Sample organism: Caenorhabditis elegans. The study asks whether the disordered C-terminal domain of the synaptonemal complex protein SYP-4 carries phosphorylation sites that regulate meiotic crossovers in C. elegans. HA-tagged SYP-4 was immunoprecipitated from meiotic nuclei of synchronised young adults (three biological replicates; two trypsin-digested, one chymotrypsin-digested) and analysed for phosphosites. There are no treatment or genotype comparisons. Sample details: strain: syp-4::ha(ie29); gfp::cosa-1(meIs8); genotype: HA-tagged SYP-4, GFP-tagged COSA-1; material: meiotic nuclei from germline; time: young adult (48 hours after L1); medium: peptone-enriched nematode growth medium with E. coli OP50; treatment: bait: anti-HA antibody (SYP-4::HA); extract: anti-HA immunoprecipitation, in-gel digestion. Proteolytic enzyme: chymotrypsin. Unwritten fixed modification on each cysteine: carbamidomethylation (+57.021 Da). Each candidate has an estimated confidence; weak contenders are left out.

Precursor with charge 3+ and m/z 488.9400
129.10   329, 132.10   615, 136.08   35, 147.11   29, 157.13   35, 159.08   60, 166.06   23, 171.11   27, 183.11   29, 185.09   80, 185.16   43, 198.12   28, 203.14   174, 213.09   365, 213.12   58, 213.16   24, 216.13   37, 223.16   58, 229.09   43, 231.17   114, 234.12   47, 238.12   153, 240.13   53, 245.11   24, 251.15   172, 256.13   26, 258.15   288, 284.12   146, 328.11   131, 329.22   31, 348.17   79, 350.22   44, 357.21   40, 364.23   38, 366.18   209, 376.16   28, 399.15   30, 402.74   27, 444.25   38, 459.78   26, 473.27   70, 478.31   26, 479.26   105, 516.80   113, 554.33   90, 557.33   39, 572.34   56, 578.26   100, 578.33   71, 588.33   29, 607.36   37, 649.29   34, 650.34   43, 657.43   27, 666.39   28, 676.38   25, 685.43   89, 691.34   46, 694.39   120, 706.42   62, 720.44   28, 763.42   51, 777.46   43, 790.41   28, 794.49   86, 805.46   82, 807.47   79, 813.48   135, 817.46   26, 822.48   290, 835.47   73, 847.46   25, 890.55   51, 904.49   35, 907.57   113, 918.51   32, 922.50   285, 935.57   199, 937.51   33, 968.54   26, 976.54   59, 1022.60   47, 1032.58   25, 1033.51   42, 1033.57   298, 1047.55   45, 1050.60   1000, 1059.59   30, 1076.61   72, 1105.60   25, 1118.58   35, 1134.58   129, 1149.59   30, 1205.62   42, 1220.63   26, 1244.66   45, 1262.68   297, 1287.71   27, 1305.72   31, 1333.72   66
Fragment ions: 132.10 y1 | 203.14 y2 | 216.13 b2 | 473.27 b4 | 572.34 b5 | 685.43 b6 | 822.48 b7 | 935.57 b8 | 1050.60 b9 | 1262.68 b11 | 1333.72 b12 | 198.12 b2-H2O | 554.33 b5-H2O | 805.46 b7-NH3 | 402.74 b7-H2O++ | 459.78 b8-NH3++ | 1032.58 b9-H2O | 1033.57 b9-NH3 | 516.80 b9-H2O++ | 1244.66 b11-H2O | 657.43 a6 | 794.49 a7 | 907.57 a8 | 1022.60 a9 | 1305.72 a12 | 284.12 internal-PDA | 328.11 internal-DPD | 350.22 internal-VIH | 357.21 internal-EKV | 364.23 internal-IHL | 366.18 internal-HLD | 399.15 internal-DPDA | 444.25 internal-SEKV | 478.31 internal-KVIH | 479.26 internal-IHLD
Interpretation: KSEKVIHLDPDAL
Confidence: high
Lower-ranked matches: none close
PTMs: none
Precursor mass error: -0.2 ppm
Backbone bonds with an ion: 9 of 12
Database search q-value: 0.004
Observed mass: 1463.798 Da
Peptide ends: one end was not made by the enzyme
Residues the ladder does not order: K1-S2, E3-K4, P10-D11